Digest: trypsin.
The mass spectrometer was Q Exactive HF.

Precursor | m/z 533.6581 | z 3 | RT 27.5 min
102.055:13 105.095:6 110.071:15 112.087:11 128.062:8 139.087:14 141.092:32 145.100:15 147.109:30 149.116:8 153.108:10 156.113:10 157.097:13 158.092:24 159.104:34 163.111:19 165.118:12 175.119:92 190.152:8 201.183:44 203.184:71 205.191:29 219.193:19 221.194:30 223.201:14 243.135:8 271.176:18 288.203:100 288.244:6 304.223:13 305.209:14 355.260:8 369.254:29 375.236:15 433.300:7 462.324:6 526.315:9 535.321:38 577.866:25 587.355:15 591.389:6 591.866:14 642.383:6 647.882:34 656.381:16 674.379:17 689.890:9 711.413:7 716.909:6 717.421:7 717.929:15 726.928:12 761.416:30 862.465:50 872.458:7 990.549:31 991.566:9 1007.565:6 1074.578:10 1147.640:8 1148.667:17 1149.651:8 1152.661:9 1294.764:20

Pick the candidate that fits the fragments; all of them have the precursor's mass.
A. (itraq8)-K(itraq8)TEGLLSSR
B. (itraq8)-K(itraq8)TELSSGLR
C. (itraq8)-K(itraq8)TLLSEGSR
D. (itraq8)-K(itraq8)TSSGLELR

D
In terms of matched b and y ions, the counts are 4 for A, 6 for B, 4 for C and 10 for D.

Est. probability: 99%
Peak labels: 175.119 (y1+ +R), 288.203 (y2+ +L), 587.355 (y5+ +GLE), 674.379 (y6+ +S), 761.416 (y7+ +S), 862.465 (y8+ +T), 369.254 (b1++ +(itraq8)-K(itraq8)), 535.321 (b5++), 591.866 (b6++ +L), 656.381 (b7++ +E), 158.092 (y1-NH3+), 271.176 (y2-NH3+), 526.315 (b5-H2O++), 1294.764 (b7-NH3+), 647.882 (b7-NH3++), 243.135 (internal-LE), 102.055 (imm E), 112.087 (imm R-NH3)